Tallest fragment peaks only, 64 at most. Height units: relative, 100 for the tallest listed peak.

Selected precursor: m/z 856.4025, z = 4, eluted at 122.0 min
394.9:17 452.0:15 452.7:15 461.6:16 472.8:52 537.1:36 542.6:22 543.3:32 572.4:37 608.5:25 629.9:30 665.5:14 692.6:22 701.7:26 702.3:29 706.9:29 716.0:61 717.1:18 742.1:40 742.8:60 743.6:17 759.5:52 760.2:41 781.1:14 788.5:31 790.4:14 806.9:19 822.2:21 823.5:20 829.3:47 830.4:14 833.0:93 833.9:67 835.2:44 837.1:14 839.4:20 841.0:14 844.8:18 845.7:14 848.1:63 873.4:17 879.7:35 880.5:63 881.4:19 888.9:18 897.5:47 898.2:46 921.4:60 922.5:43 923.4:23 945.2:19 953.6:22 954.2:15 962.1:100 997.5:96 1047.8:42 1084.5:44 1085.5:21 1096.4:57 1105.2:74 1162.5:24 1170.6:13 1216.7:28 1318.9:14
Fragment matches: {"788.5": "y5", "394.9": "y5^2+", "572.4": "y9^2+", "629.9": "y10^2+", "759.5": "y13^2+", "833.0": "y14^2+", "897.5": "y15^2+", "1047.8": "y18^2+", "822.2": "b6", "921.4": "b7", "1084.5": "b8", "879.7": "b14^2+", "953.6": "b15^2+", "922.5": "b7 isotope", "1085.5": "b8 isotope"}
Assignment: [TMT6plex]-N[Deamidated]GADFSVYMNTAQEFDGSDAGARPDEAK[TMT6plex] (highly likely, 85%)
Molecular formula: C140[13C]8H222N36[15N]2O53S
Monoisotopic mass: 3421.5774 Da
Error: +1.0 ppm
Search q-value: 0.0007
Protein's organism: Paratrimastix pyriformis
Stretches of unproven order: N1-S6, M9-N10, T11-Q13, D16-S18, A20-R23, P24-K28

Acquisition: Species sampled: Paratrimastix pyriformis. Sample conditions: material: cells; tmt channels: differential centrifugation subcellular fractions (LOPIT). Protein digestion was performed with trypsin. Instrument = Orbitrap Fusion; fragmentation = CID. Fragment masses are of low resolution, good to about 0.5 m/z.